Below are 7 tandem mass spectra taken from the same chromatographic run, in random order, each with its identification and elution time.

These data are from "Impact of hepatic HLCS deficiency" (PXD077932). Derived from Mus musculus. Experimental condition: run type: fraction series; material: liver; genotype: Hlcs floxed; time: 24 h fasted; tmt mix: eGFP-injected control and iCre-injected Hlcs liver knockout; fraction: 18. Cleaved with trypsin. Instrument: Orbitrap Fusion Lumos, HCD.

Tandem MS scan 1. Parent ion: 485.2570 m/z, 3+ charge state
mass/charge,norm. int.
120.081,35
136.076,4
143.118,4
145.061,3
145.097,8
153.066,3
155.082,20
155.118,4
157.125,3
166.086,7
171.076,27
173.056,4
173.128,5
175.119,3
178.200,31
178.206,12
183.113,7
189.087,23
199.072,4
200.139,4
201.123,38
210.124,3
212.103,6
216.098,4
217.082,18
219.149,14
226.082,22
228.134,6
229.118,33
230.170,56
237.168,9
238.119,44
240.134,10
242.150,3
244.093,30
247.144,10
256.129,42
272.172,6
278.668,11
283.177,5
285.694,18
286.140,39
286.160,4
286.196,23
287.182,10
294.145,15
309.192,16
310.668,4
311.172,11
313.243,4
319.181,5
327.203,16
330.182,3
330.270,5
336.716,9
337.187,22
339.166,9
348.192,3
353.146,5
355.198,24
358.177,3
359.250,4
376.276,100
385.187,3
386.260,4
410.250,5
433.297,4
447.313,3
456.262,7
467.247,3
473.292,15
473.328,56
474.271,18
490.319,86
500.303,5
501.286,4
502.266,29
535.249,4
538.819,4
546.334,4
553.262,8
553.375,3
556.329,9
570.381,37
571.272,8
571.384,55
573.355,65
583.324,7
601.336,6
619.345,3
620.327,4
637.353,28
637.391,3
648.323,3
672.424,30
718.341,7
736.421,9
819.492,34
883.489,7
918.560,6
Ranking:
1) TDPGTVFVM(+15.99)NK(+229.16), 99%
Identified fragments: 376.276: y1 +K(+229.16); 490.319: y2 +N; 637.353: y3 +M(+15.99); 319.181: y3++; 736.421: y4 +V; 883.489: y5 +F; 619.345: y9++; 217.082: b2 +TD; 571.272: b6; 718.341: b7 +F; 359.250: y1-NH3; 473.292: y2-NH3; 573.355: y3-CH4SO; 620.327: y3-NH3; 287.182: y3-CH4SO++; 310.668: y3-NH3++; 672.424: y4-CH4SO; 819.492: y5-CH4SO; 918.560: y6-CH4SO; 199.072: b2-H2O; 353.146: b4-H2O; 553.262: b6-H2O; 189.087: a2; 286.140: a3; 238.119: int. PGT-H2O; 256.129: int. PGT; 330.182: int. TVF-H2O; 348.192: int. TVF; 355.198: int. PGTV; 502.266: int. PGTVF; 601.336: int. PGTVFV; 120.081: imm F; 230.170: whole tag
tR = 48.3 min

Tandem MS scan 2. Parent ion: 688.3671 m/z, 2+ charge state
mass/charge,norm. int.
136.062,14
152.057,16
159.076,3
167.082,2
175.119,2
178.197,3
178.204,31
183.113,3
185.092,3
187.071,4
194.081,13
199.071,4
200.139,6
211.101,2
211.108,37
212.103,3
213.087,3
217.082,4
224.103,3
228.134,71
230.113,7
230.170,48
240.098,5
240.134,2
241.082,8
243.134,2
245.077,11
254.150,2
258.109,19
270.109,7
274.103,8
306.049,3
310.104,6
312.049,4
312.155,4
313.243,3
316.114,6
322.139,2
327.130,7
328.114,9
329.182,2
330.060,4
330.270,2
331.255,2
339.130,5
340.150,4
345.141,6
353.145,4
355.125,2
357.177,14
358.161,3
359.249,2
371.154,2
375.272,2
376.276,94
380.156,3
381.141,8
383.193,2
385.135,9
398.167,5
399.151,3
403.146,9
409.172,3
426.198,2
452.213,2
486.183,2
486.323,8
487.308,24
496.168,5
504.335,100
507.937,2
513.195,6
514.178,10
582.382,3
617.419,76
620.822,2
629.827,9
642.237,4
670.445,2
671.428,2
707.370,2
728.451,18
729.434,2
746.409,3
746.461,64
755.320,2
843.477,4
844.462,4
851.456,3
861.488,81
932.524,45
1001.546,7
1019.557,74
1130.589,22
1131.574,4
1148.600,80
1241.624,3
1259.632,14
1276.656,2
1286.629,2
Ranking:
1) VQESADELQK(+229.16), 99%
Identified fragments: 376.276: y1 +K(+229.16); 504.335: y2 +Q; 617.419: y3 +L; 746.461: y4 +E; 861.488: y5 +D; 932.524: y6 +A; 1019.557: y7 +S; 1148.600: y8 +E; 1276.656: y9 +Q; 228.134: b2 +VQ; 357.177: b3 +E; 359.249: y1-NH3; 486.323: y2-H2O; 487.308: y2-NH3; 728.451: y4-H2O; 729.434: y4-NH3; 843.477: y5-H2O; 844.462: y5-NH3; 1001.546: y7-H2O; 1130.589: y8-H2O; 1131.574: y8-NH3; 1259.632: y9-NH3; 629.827: y9-H2O++; 211.108: b2-NH3; 340.150: b3-NH3; 426.198: b4-H2O; 200.139: a2; 329.182: a3; 159.076: int. SA; 187.071: int. AD; 199.071: int. ES-H2O; 217.082: int. ES; 230.113: int. QE-CO; 240.098: int. QE-H2O; 243.134: int. EL; 245.077: int. DE; 258.109: int. QE; 274.103: int. SAD; 316.114: int. ADE; 327.130: int. QES-H2O; 345.141: int. QES; 358.161: int. DEL; 403.146: int. ESAD; 230.170: whole tag
tR = 30.6 min

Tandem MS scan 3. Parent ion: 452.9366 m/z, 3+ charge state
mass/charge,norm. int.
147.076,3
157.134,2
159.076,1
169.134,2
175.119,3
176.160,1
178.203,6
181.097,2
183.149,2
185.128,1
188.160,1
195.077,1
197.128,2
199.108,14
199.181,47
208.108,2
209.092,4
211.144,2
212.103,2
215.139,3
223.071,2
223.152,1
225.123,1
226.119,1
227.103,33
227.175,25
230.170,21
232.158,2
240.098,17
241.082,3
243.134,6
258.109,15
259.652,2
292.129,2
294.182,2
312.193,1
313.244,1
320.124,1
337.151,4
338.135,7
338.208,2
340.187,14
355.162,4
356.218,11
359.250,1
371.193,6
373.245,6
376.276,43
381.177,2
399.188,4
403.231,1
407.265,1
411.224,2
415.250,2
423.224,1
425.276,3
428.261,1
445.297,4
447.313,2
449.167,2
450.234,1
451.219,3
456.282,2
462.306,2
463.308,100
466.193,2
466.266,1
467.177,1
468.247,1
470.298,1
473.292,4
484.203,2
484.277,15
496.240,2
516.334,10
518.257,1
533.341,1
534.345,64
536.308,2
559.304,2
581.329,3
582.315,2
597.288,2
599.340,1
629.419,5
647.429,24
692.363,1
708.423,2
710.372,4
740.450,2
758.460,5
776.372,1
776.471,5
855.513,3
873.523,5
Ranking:
1) LIEQPELASK(+229.16), 99%
Identified fragments: 376.276: y1 +K(+229.16); 463.308: y2 +S; 232.158: y2++; 534.345: y3 +A; 647.429: y4 +L; 776.471: y5 +E; 873.523: y6 +P; 227.175: b2 +LI; 356.218: b3 +E; 484.277: b4 +Q; 581.329: b5 +P; 710.372: b6 +E; 359.250: y1-NH3; 445.297: y2-H2O; 223.152: y2-H2O++; 516.334: y3-H2O; 629.419: y4-H2O; 758.460: y5-H2O; 855.513: y6-H2O; 428.261: y6-H2O++; 338.208: b3-H2O; 466.266: b4-H2O; 692.363: b6-H2O; 199.181: a2; 456.282: a4; 157.134: int. LA-CO; 159.076: int. AS; 185.128: int. LA; 199.108: int. PE-CO; 209.092: int. PE-H2O; 215.139: int. IE-CO; 225.123: int. IE-H2O; 226.119: int. QP; 227.103: int. PE; 240.098: int. EQ-H2O; 243.134: int. IE; 258.109: int. EQ; 337.151: int. EQP-H2O; 340.187: int. PEL; 355.162: int. EQP; 371.193: int. IEQ; 411.224: int. PELA; 468.247: int. IEQP; 484.203: int. EQPE; 230.170: whole tag
tR = 44.5 min

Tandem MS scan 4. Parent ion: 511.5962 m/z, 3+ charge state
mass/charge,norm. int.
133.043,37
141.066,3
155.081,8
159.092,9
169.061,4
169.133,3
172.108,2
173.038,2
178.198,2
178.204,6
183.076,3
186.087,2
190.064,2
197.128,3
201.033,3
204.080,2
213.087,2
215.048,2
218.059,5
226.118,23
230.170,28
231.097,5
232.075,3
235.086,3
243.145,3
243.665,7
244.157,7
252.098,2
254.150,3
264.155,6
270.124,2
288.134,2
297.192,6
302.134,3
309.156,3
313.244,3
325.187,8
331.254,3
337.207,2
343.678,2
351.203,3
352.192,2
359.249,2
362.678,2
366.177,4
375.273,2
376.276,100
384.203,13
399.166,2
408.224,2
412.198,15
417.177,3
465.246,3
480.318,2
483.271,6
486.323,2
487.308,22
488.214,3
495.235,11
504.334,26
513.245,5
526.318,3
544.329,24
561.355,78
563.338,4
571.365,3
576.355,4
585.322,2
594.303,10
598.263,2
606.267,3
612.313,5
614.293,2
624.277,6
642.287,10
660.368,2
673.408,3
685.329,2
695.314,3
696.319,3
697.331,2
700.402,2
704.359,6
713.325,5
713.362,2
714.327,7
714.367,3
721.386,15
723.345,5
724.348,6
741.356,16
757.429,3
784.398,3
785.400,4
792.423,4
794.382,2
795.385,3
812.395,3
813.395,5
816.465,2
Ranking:
1) VPGAWTEAC(+57.02)GQK(+229.16), 99%
Identified fragments: 376.276: y1 +K(+229.16); 504.334: y2 +Q; 561.355: y3 +G; 721.386: y4 +C(+57.02); 792.423: y5 +A; 197.128: b2 +VP; 254.150: b3 +G; 325.187: b4 +A; 612.313: b6 +WT; 741.356: b7 +E; 812.395: b8 +A; 359.249: y1-NH3; 486.323: y2-H2O; 487.308: y2-NH3; 244.157: y2-NH3++; 544.329: y3-NH3; 704.359: y4-NH3; 594.303: b6-H2O; 723.345: b7-H2O; 794.382: b8-H2O; 169.133: a2; 297.192: a4; 713.362: a7; 784.398: a8; 155.081: int. PG; 186.087: int. GQ; 190.064: int. C(+57.02)G-CO; 204.080: int. AC(+57.02)-CO; 213.087: int. TE-H2O; 218.059: int. C(+57.02)G; 226.118: int. PGA; 231.097: int. TE; 232.075: int. AC(+57.02); 270.124: int. WT-H2O; 288.134: int. WT; 302.134: int. TEA; 399.166: int. WTE-H2O; 412.198: int. PGAW; 417.177: int. WTE; 488.214: int. AWTE; 513.245: int. PGAWT; 642.287: int. PGAWTE; 133.043: imm C(cam); 159.092: imm W; 230.170: whole tag
tR = 41.5 min

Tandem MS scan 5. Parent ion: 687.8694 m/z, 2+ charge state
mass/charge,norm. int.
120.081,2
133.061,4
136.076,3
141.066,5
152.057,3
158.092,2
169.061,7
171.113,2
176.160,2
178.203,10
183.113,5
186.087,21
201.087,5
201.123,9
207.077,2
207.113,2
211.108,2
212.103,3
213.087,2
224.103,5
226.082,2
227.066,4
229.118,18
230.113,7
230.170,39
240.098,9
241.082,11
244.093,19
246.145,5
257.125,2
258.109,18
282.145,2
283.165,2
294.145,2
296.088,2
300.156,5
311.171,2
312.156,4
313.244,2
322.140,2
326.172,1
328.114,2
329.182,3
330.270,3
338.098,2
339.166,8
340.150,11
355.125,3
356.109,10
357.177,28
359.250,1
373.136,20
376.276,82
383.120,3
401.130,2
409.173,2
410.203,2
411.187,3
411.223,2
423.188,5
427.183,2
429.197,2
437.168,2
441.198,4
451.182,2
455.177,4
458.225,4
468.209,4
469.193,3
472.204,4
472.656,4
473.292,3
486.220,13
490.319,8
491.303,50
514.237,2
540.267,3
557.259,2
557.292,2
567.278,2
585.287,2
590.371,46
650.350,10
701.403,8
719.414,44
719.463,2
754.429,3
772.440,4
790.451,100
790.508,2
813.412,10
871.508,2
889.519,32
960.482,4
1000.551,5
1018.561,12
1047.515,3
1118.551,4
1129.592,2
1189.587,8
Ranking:
1) LDQEVAEVDK(+229.16), 99%
Identified fragments: 376.276: y1 +K(+229.16); 491.303: y2 +D; 590.371: y3 +V; 719.414: y4 +E; 790.451: y5 +A; 889.519: y6 +V; 1018.561: y7 +E; 229.118: b2 +LD; 357.177: b3 +Q; 486.220: b4 +E; 585.287: b5 +V; 359.250: y1-NH3; 473.292: y2-H2O; 701.403: y4-H2O; 772.440: y5-H2O; 871.508: y6-H2O; 1000.551: y7-H2O; 1129.592: y8-NH3; 211.108: b2-H2O; 339.166: b3-H2O; 340.150: b3-NH3; 468.209: b4-H2O; 469.193: b4-NH3; 567.278: b5-H2O; 201.123: a2; 329.182: a3; 458.225: a4; 557.292: a5; 171.113: int. VA; 201.087: int. AE; 230.113: int. QE-CO; 240.098: int. QE-H2O; 244.093: int. DQ; 258.109: int. QE; 282.145: int. EVA-H2O; 300.156: int. EVA; 355.125: int. DQE-H2O; 373.136: int. DQE; 429.197: int. EVAE; 472.204: int. DQEV; 230.170: whole tag
tR = 36.8 min

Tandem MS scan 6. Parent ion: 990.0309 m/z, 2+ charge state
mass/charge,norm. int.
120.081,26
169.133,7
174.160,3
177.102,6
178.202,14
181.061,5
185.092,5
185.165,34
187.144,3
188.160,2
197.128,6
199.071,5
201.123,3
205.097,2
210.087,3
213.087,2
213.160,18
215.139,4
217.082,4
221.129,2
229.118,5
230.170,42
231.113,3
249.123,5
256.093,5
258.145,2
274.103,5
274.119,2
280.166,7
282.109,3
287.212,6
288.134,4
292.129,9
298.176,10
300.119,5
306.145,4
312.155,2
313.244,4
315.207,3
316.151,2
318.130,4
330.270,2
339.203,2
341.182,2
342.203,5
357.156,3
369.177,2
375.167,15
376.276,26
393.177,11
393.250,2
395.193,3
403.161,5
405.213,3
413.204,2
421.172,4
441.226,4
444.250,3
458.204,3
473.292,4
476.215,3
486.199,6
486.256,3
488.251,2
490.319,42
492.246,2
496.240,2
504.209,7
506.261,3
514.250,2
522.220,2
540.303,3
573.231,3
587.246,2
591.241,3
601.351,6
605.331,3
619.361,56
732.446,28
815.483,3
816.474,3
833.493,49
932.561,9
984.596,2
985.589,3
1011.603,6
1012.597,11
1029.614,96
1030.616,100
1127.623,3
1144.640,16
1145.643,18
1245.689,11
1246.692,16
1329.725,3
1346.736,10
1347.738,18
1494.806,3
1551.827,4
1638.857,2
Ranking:
1) LVESGFTTDPVTIENK(+229.16), 99%
Identified fragments: 376.276: y1 +K(+229.16); 490.319: y2 +N; 619.361: y3 +E; 732.446: y4 +I; 833.493: y5 +T; 932.561: y6 +V; 1029.614: y7 +P; 1144.640: y8 +D; 1245.689: y9 +T; 1346.736: y10 +T; 213.160: b2 +LV; 342.203: b3 +E; 486.256: b5 +SG; 473.292: y2-NH3; 601.351: y3-H2O; 815.483: y5-H2O; 816.474: y5-NH3; 1011.603: y7-H2O; 1012.597: y7-NH3; 1127.623: y8-NH3; 185.165: a2; 169.133: int. PV-CO; 177.102: int. GF-CO; 185.092: int. DP-CO; 187.144: int. TI-CO; 197.128: int. PV; 199.071: int. ES-H2O; 201.123: int. VT; 205.097: int. GF; 213.087: int. DP; 215.139: int. TI; 217.082: int. ES; 221.129: int. FT-CO; 229.118: int. VE; 231.113: int. FT-H2O; 249.123: int. FT; 256.093: int. ESG-H2O; 274.103: int. ESG; 274.119: int. SGF-H2O; 280.166: int. PVT-H2O; 288.134: int. GFT-H2O; 292.129: int. SGF; 298.176: int. PVT; 300.119: int. TTD-H2O; 306.145: int. GFT; 312.155: int. DPV; 316.151: int. VES; 318.130: int. TTD; 393.177: int. SGFT; 413.204: int. TDPV; 421.172: int. ESGF; 540.303: int. PVTIE; 120.081: imm F; 230.170: whole tag; 1030.616: y7 isotope; 1145.643: y8 isotope; 1246.692: y9 isotope
tR = 57.9 min

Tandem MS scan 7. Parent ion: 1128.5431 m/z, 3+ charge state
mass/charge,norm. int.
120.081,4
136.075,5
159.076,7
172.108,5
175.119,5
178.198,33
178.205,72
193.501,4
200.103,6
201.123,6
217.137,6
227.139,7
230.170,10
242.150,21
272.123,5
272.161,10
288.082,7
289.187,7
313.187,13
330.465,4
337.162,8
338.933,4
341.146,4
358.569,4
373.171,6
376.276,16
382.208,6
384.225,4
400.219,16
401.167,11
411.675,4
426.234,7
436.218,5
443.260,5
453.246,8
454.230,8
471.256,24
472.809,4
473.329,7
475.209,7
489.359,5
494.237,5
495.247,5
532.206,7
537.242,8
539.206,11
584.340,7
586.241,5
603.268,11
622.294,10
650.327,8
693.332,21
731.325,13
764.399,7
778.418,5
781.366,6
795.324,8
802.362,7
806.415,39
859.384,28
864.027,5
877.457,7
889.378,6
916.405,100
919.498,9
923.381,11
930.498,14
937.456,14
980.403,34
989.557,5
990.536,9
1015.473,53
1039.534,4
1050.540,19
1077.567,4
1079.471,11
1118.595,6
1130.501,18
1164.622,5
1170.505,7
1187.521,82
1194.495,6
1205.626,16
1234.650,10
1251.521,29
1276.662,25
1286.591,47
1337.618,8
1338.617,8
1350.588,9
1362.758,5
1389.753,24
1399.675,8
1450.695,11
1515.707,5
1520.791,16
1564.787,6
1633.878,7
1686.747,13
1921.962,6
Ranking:
1) SALQAIGVEAHQAIMIGDDIVGDVGGAQQC(+57.02)GM(+15.99)R, 99%
Identified fragments: 175.119: y1 +R; 539.206: y4 +C(+57.02)GM(+15.99); 795.324: y6 +QQ; 923.381: y8 +GA; 980.403: y9 +G; 1079.471: y10 +V; 1194.495: y11 +D; 1251.521: y12 +G; 1350.588: y13 +V; 159.076: b2 +SA; 272.161: b3 +L; 400.219: b4 +Q; 471.256: b5 +A; 584.340: b6 +I; 1077.567: b11; 1205.626: b12 +Q; 1276.662: b13 +A; 1389.753: b14 +I; 1520.791: b15 +M; 1633.878: b16 +I; 475.209: y4-CH4SO; 603.268: y5-CH4SO; 731.325: y6-CH4SO; 802.362: y7-CH4SO; 859.384: y8-CH4SO; 916.405: y9-CH4SO; 1015.473: y10-CH4SO; 1130.501: y11-CH4SO; 1187.521: y12-CH4SO; 1286.591: y13-CH4SO; 1399.675: y14-CH4SO; 1686.747: y17-CH4SO; 382.208: b4-H2O; 453.246: b5-H2O; 454.230: b5-NH3; 443.260: a5; 242.150: int. AIG; 272.123: int. VGD; 288.082: int. GDD; 313.187: int. ALQ; 337.162: int. AHQ; 384.225: int. ALQA; 401.167: int. IGDD
tR = 79.6 min